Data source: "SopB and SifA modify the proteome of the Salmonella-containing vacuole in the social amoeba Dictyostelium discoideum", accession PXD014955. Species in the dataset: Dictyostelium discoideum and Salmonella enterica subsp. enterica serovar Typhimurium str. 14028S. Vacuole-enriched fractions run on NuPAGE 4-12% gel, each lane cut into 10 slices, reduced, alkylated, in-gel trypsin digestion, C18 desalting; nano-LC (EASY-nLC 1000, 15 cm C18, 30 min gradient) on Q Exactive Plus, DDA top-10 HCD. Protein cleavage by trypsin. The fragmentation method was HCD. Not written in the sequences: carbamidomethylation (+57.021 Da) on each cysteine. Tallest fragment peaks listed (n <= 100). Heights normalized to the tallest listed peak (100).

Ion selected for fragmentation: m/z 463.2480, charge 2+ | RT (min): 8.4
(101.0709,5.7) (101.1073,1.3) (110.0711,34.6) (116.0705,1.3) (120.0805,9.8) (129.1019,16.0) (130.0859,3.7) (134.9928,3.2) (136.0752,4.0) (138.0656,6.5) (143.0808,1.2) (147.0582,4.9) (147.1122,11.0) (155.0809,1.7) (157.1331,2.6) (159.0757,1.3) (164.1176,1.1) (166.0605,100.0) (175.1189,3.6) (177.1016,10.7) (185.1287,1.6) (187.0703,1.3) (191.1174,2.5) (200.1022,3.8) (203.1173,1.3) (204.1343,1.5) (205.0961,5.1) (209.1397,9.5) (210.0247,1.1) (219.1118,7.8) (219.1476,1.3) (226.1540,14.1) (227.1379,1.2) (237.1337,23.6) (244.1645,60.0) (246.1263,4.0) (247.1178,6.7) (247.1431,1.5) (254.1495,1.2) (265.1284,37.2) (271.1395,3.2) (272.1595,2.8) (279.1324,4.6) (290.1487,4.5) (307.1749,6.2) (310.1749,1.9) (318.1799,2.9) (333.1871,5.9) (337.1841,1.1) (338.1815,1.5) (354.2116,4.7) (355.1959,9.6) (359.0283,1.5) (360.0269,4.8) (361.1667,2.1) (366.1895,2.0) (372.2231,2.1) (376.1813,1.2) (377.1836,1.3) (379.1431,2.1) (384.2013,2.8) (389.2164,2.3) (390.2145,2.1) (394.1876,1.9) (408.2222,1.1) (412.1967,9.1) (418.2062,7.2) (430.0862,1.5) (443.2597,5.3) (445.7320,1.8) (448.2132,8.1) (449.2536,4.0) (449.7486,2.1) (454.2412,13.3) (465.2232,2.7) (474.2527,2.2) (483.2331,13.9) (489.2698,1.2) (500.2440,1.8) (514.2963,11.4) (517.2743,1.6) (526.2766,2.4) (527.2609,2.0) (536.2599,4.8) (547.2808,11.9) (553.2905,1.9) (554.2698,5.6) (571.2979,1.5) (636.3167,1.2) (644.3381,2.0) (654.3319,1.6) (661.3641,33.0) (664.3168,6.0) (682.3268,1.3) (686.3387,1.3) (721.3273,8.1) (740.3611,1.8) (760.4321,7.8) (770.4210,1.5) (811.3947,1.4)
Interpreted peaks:
  166.0605 b1
  244.1645 y2
  265.1284 b2
  110.0711 immonium H
  661.3641 y6
  237.1337 a2
  129.1019 y1-H2O
  226.1540 y2-H2O
  483.2331 b4
  454.2412 p-H2O 2+
  514.2963 y5
  147.1122 y1
  120.0805 immonium F
  355.1959 y3-NH3
  412.1967 b3
  219.1118 FA internal
  760.4321 y7
  418.2062 FAAQ internal
  247.1178 b2-H2O
  138.0656 a1
  664.3168 b6-H2O
  101.0709 immonium Q
  554.2698 b5
  443.2597 y4
  536.2599 b5-H2O
  354.2116 y3-H2O
  290.1487 FAA internal
  200.1022 AQ internal
  130.0859 y1-NH3
  271.1395 AAQ internal
  318.1799 VFA internal
  384.2013 a3
  465.2232 b4-H2O
  191.1174 FA-CO internal
  526.2766 a5
  389.2164 VFAA internal
  372.2231 y3
  644.3381 y6-NH3
  394.1876 b3-H2O
  654.3319 a6
  247.1431 VF internal
  101.1073 immonium K
  682.3268 b6
  219.1476 VF-CO internal
  143.0808 AA internal
  227.1379 y2-NH3
Sequence: [+27.9949]-HVFAAQPK
Confidence: 90%
Modified residues: formylation on the N-terminus; Elemental formula: C43H64N12O11; Monoisotopic mass: 924.4818 Da; Mass error: -0.3 ppm; Share of listed intensity explained: 76%; Protein match: Coronin-A (corA, P27133); Position in protein: 12-19; Measured neutral mass: 924.481 Da; Residues the ladder does not order: none